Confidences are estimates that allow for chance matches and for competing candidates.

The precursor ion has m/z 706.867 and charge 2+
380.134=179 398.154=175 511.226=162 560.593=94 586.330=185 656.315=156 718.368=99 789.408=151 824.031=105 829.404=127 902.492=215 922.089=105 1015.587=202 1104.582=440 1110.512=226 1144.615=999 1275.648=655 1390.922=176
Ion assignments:
789.41,y6
902.49,y7 +I
1015.59,y8 +I
1144.62,y9 +E
1275.65,y10 +M
398.15,b3 +HME
511.23,b4 +I
1110.51,b9
380.13,b3-H2O
Candidate sequences:
1. HMEIIEEIDKR (99%)
Formula: C60H101N17O20S
Theoretical neutral mass: 1411.7129 Da
Backbone bonds with an ion: 6 of 10
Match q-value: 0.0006
Observed mass: 1411.719 Da
Stretches of unproven order: E6-D9, K10-R11

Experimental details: Organism(s): Arabidopsis thaliana. Recorded for this sample: strain: Col-0; time: 2.5 weeks growth; medium: soil, 16 hour photoperiod. Proteins were digested with trypsin. MS/MS acquired on Q Exactive.